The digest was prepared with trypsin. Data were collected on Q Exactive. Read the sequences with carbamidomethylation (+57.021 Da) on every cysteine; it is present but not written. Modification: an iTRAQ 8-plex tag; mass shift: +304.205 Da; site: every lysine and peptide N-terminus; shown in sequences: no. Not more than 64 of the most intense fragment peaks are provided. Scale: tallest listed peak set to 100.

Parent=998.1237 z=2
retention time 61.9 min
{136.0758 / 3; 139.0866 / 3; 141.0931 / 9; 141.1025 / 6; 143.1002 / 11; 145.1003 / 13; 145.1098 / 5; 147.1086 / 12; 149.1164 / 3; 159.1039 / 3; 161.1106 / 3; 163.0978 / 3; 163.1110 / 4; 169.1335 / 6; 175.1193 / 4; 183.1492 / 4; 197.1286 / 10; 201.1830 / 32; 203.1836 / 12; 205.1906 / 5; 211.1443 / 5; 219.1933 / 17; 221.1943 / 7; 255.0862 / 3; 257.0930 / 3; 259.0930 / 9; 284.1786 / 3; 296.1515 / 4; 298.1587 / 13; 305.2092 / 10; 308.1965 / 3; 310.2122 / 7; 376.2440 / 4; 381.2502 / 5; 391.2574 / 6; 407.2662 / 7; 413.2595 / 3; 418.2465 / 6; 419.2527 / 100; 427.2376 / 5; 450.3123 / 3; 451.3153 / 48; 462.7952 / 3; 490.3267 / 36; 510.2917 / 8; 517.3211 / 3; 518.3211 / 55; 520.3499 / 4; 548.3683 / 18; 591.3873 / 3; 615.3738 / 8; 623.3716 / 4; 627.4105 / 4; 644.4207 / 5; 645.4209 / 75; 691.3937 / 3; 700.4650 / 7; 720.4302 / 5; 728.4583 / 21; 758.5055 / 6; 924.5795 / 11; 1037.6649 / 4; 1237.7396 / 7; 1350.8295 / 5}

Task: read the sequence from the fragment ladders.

A neutral mass of 1994.233 Da follows from the precursor at m/z 998.1237 with charge 2+.

Reading from the C-terminal end, the y series starts at water plus a proton (19.018):
y1 451.3153: +432.2975 = K(+304.21)
y2 548.3683: +97.0530 = P
y3 645.4209: +97.0526 = P
y4 758.5055: +113.0846 = L/I
Last y -> MH+ (whole peptide): 1236.73 = unidentified residues

b series from the N-terminal end, starting value H+ (1.007):
b1 419.2527: +418.2454 = N with the terminal +304.21
b2 518.3211: +99.0684 = V
b3 615.3738: +97.0527 = P
b4 728.4583: +113.0845 = L/I
b6 924.5795: +196.1212 = a gap that could be P + V
b7 1037.6649: +113.0854 = L/I
b9 1237.7396: +200.0747 = a gap that could be A + E
b10 1350.8295: +113.0899 = L/I
From: last b ion; to: whole peptide (MH+ - H2O); difference: 626.40 = unidentified residues

Partial sequence: NVPL{196.1212}L{200.0747}LPPK. Any L could be I.

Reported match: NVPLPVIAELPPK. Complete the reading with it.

- PV: calculated 196.121, observed 196.1212
- AE: calculated 200.080, observed 200.0747
Total: 1994.239 Da calculated, 1994.233 Da from the precursor.

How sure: 99%
Fragment matches: 169.1335 int. VP-CO | 183.1492 int. PL-CO | 197.1286 int. VP | 211.1443 int. PL | 305.2092 whole tag | 308.1965 int. PLP | 310.2122 int. VPL | 381.2502 int. PVIA | 391.2574 a(1) | 407.2662 int. VPLP | 419.2527 b(1) | 451.3153 y(1) | 490.3267 a(2) | 510.2917 int. PVIAE | 518.3211 b(2) | 520.3499 int. PLPVI | 548.3683 y(2) | 591.3873 int. PLPVIA | 615.3738 b(3) | 623.3716 int. PVIAEL | 627.4105 y(3)-H2O | 645.4209 y(3) | 700.4650 a(4) | 728.4583 b(4) | 758.5055 y(4) | 924.5795 b(6) | 1037.6649 b(7) | 1237.7396 b(9) | 1350.8295 b(10)